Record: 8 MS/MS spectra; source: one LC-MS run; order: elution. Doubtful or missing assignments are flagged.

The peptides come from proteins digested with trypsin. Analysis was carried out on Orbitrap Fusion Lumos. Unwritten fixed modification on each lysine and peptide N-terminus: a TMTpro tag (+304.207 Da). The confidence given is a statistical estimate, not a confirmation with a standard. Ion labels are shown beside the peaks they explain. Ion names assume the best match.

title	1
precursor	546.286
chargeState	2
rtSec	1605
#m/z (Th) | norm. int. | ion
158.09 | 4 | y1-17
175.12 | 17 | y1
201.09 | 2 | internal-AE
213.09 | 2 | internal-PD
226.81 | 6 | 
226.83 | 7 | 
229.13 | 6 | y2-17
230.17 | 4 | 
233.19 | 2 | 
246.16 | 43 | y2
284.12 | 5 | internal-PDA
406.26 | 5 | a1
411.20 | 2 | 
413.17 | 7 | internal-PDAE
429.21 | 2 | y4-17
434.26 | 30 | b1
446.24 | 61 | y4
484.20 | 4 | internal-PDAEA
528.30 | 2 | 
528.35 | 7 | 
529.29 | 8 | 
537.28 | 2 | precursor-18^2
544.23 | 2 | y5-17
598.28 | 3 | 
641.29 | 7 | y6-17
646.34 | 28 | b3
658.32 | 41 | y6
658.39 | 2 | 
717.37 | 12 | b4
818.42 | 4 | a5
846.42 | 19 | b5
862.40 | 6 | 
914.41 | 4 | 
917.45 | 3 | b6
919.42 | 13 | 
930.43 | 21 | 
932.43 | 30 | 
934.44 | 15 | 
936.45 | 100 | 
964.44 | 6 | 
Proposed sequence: EPDAEAR - fair, 70%

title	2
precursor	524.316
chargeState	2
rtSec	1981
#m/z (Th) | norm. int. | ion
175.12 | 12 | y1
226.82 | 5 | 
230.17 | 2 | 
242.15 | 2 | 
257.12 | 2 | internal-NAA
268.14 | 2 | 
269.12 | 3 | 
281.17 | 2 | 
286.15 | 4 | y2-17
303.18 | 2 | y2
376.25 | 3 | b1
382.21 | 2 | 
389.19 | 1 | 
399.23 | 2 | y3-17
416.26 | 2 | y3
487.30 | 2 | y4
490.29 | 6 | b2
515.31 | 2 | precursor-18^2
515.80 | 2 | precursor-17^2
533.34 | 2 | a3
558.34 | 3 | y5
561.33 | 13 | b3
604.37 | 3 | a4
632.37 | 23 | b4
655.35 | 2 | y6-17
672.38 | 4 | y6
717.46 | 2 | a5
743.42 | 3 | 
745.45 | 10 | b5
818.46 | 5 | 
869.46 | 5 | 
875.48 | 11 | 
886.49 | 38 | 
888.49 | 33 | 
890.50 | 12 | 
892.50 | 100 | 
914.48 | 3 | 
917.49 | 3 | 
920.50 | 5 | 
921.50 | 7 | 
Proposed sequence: ANAALQR - good, 95%

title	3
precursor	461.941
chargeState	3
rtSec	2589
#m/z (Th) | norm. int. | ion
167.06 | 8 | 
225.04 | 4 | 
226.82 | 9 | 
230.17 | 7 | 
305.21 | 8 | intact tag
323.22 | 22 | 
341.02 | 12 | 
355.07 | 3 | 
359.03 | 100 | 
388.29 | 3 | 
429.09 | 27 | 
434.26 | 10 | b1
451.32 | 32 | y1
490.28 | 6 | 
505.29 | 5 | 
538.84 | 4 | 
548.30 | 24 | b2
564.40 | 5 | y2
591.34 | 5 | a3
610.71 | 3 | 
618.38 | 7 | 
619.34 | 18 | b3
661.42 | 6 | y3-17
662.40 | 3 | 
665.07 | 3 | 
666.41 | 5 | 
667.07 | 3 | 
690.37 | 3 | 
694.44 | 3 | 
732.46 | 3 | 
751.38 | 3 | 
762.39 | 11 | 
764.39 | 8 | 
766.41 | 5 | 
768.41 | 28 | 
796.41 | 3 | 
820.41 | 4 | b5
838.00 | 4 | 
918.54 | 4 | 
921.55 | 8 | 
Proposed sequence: ENASNIK - fair, 80%

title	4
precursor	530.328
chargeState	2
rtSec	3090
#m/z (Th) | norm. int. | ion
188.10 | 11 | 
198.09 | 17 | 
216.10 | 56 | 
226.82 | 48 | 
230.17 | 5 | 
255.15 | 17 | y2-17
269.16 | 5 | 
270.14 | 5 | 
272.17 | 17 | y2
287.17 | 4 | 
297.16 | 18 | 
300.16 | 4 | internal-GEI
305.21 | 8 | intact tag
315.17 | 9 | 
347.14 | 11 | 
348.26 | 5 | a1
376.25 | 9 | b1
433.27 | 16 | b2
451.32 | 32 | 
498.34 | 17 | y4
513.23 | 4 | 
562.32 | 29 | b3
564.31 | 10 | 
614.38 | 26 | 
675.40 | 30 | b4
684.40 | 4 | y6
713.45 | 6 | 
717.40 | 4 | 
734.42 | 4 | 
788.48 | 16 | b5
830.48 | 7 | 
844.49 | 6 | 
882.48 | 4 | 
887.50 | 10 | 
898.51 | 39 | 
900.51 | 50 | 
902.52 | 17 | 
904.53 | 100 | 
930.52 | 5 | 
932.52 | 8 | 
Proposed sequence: AGEIIPR - fair, 65%

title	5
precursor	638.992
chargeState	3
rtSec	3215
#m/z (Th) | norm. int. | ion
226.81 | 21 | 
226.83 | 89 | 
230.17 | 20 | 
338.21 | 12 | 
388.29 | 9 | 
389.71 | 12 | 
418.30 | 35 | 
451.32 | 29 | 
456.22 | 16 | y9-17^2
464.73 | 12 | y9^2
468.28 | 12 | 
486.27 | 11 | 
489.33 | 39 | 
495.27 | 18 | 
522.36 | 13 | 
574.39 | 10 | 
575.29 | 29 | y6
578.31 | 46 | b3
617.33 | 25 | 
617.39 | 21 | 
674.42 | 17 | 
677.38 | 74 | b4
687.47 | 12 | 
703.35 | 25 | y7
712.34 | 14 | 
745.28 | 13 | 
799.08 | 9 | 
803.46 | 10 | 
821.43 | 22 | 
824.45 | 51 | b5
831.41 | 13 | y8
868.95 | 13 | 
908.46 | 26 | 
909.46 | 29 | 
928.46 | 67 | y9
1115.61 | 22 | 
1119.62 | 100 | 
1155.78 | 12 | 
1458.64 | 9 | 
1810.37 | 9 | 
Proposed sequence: GTDVFYPQQGAGNTR - firm, 98%

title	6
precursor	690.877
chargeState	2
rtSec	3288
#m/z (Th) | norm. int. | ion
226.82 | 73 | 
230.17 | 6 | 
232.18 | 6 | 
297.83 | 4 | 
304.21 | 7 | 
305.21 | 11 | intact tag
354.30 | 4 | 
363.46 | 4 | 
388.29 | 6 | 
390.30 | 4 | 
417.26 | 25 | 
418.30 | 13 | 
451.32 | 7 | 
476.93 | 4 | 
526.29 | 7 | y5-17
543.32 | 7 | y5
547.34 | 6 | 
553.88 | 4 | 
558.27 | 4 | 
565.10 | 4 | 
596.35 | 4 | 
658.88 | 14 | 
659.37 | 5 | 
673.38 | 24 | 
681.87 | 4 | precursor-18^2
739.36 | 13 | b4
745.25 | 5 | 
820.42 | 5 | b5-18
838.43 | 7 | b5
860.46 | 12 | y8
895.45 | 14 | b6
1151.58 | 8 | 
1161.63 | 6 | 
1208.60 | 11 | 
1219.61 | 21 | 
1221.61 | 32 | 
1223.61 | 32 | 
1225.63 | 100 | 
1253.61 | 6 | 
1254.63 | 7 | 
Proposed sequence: SESMVGPLTR - fair, 80%

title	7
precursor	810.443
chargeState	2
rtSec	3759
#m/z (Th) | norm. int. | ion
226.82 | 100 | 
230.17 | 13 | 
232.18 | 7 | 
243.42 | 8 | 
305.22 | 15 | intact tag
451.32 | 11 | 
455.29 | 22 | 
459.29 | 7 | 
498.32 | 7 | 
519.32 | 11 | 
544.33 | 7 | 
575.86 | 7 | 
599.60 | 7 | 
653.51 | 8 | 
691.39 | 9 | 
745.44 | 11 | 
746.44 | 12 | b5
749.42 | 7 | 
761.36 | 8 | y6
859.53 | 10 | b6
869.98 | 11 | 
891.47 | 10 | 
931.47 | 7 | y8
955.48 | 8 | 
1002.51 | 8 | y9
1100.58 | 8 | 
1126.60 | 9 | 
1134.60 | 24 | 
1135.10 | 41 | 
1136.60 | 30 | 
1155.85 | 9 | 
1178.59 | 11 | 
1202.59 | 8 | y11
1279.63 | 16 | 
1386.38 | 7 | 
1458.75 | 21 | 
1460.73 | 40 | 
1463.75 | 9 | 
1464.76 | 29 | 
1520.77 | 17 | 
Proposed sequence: LAEAGIPTQMER - good, 90%

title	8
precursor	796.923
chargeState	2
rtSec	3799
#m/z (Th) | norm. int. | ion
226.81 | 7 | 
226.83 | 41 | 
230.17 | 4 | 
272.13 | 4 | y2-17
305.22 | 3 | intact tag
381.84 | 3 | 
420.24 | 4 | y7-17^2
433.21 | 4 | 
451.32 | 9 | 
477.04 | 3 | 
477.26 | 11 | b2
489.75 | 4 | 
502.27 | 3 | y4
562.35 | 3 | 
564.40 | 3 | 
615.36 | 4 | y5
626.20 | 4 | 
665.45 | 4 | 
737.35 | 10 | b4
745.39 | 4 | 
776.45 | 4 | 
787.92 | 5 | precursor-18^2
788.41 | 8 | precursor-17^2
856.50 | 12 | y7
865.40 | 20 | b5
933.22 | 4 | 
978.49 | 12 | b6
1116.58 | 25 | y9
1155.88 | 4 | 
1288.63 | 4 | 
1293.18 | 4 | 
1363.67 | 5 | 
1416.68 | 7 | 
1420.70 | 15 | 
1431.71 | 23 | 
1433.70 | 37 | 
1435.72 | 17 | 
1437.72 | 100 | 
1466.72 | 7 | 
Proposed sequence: GDMEQIINVNR - good, 90%